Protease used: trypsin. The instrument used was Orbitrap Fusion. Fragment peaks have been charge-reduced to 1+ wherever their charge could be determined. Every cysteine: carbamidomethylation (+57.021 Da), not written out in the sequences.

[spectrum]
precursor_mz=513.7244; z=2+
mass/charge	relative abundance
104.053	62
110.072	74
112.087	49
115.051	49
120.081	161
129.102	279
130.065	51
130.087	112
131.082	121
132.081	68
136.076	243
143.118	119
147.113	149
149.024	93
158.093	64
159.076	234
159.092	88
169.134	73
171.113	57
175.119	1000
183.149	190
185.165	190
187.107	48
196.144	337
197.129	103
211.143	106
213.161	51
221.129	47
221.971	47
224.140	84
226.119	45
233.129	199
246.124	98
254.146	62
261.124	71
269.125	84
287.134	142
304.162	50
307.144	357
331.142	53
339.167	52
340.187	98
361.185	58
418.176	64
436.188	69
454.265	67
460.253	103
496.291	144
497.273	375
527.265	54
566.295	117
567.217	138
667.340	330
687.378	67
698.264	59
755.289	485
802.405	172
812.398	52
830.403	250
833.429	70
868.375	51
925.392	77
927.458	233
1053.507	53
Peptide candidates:
  TGLGMMECK	secure, 99%
Chemical formula: C40H71N11O14S3
Calculated mass: 1025.4344 Da
Backbone bonds with an ion: 7 of 8
Neutral mass: 1025.434 Da
Assigned peaks:
- imm(M), 104.053
- y1-H2O, 129.102
- y1-NH3, 130.087
- a2, 131.082
- y1, 147.113
- b2, 159.076
- y2, 307.144
- y3-H2O, 418.176
- y3, 436.188
- y5, 698.264
- y6, 755.289
- y7, 868.375
- y8, 925.392